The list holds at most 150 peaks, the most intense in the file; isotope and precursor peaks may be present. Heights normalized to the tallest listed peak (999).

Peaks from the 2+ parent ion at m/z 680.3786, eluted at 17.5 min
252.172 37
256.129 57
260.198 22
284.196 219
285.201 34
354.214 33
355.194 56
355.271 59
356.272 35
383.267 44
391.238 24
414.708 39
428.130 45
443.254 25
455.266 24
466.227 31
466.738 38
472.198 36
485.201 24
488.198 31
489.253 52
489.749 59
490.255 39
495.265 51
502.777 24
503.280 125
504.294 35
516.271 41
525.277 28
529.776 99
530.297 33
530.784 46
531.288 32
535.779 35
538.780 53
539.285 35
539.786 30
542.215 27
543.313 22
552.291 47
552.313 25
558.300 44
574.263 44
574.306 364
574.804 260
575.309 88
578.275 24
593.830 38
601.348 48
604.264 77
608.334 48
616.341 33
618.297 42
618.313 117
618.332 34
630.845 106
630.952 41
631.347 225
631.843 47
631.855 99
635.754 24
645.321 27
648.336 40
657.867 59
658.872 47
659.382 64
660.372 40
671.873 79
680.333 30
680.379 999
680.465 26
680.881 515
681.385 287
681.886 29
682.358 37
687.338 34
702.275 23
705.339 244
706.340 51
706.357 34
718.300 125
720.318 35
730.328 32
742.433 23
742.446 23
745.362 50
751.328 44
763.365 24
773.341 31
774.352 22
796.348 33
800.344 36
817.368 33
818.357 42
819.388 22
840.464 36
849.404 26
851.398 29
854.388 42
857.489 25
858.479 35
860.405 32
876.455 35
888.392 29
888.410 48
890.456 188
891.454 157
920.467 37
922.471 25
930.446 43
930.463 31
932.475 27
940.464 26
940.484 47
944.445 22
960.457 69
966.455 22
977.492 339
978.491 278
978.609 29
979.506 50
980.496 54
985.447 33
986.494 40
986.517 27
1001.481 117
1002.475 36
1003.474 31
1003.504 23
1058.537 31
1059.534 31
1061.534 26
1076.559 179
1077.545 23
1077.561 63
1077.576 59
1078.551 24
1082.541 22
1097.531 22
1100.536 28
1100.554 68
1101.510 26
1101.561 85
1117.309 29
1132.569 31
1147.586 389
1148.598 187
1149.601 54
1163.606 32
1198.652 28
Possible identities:
- VIAVSK(cam)SDENLK - 0.90
Error: +1.5 ppm
Intensity explained: 59%
Cleavages seen: 10 of 11
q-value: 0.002
Residues whose order the peaks leave open: L11-K12
Peak assignments: 260.198 is y(2), 284.196 is b(3), 285.201 is b(3) iso1, 355.271 is a(4), 383.267 is b(4), 489.253 is y(8)++, 503.280 is y(4), 529.776 is y(9)-H2O++, 538.780 is y(9)++, 539.285 is y(9)++ iso1, 539.786 is y(9)++ iso2, 574.306 is y(10)++, 574.804 is y(10)++ iso1, 575.309 is y(10)++ iso2, 618.313 is y(5), 630.845 is y(11)++, 671.873 is parent-NH3++, 680.379 is parent++, 680.881 is parent++ iso1, 681.385 is parent++ iso2, 681.886 is parent++ iso3, 687.338 is y(6)-H2O, 705.339 is y(6), 706.340 is y(6) iso1, 742.446 is b(7), 840.464 is b(8)-NH3, 857.489 is b(8), 890.456 is y(7), 891.454 is y(7) iso1, 960.457 is y(8)-NH3, 977.492 is y(8), 978.491 is y(8) iso1, 986.517 is b(9), 1058.537 is y(9)-H2O, 1059.534 is y(9)-NH3, 1076.559 is y(9), 1077.561 is y(9) iso1, 1082.541 is b(10)-H2O, 1100.554 is b(10), 1101.561 is b(10) iso1, 1147.586 is y(10), 1148.598 is y(10) iso1, 1149.601 is y(10) iso2

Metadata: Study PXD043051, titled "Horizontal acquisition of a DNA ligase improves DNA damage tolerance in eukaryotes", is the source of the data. In terms of species, the sample is from Adineta vaga. Recorded for this sample: material: whole animal soluble protein extract. Proteolytic enzyme: trypsin. The experiment used timsTOF Pro as its mass spectrometer.